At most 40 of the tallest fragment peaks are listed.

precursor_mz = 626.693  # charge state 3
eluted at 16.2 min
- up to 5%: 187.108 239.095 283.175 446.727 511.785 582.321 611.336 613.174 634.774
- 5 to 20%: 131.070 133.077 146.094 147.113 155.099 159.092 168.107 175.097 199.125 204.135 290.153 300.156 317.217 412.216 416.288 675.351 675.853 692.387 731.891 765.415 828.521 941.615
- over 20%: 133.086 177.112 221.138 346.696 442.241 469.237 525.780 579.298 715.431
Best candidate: (cam)-RLDHLMNLIGELVLGK
How sure: tentative
Runners-up: RLD(cam)HLMNLIGELVLGK [doubtful]
The fragments leave the site open.
Matched peaks (top candidate):
147.113	y1
187.108	y2-NH3
204.135	y2
290.153	b4++
300.156	int. IGE
317.217	y3
346.696	b5++
412.216	b6++
416.288	y4
442.241	b3
469.237	b7++
525.780	b8++
579.298	b4
582.321	b9++
675.351	b11++
675.853	b11++ 13C
692.387	b5
715.431	y7
731.891	b12++
828.521	y8
941.615	y9

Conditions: The sample: organism: Helicobacter pylori. Proteins were proteolysed with trypsin.